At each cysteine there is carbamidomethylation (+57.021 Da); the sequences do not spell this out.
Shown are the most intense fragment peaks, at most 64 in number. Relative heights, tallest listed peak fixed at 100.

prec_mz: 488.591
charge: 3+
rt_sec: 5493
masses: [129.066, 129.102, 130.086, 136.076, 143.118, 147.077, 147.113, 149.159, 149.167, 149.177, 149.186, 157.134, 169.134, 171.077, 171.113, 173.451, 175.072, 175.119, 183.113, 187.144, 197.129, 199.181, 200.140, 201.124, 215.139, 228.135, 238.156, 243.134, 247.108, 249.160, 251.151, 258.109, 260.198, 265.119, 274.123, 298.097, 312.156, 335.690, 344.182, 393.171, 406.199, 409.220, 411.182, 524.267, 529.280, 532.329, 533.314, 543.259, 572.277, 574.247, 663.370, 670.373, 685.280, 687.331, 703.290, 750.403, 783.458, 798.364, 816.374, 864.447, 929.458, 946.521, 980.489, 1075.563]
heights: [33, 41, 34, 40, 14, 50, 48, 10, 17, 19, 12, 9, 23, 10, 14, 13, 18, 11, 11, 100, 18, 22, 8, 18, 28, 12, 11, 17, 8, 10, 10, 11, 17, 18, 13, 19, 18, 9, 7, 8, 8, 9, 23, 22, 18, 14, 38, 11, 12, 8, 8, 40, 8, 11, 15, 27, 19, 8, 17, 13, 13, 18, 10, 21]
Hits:
- SSTIEYLHCLIK (confident, 99%)
PTMs: only the fixed ones; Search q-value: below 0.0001; Order taken from the database: T3-I4
Peak identities: y1 147.113, y2 260.198, y3^2 187.144, y4 533.314, y5 670.373, y5^2 335.690, y6 783.458, y7 946.521, y8 1075.563, b2 175.072, y1-H2O 129.102, y1-NH3 130.086, y8-H2O^2 529.280, b3-H2O 258.109, a2 147.077, internal-TI-H2O 197.129, internal-TI 215.139, internal-IE 243.134, internal-LH 251.151, internal-CL 274.123, internal-HC 298.097, internal-TIE 344.182, internal-IEY 406.199, internal-LHC 411.182, internal-LHCL 524.267, internal-EYLH 543.259, internal-YLHC 574.247, Imm-Y 136.076

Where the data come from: In terms of species, the sample is from Fusobacterium nucleatum subsp. nucleatum ATCC 23726. Gel band excision with in-gel trypsin digestion, or reduction/alkylation, acetone precipitation, Lys-C/trypsin digestion of total protein; nanoLC-MS/MS on Orbitrap Fusion ETD with EASY-nLC 1000; MaxQuant label-free quantification. Recorded for this sample: strain: ATCC 23726; material: cells; genome: NZ_CP028109.1. The enzyme used for digestion was trypsin. Mass spectrometer Orbitrap Fusion, fragmentation HCD.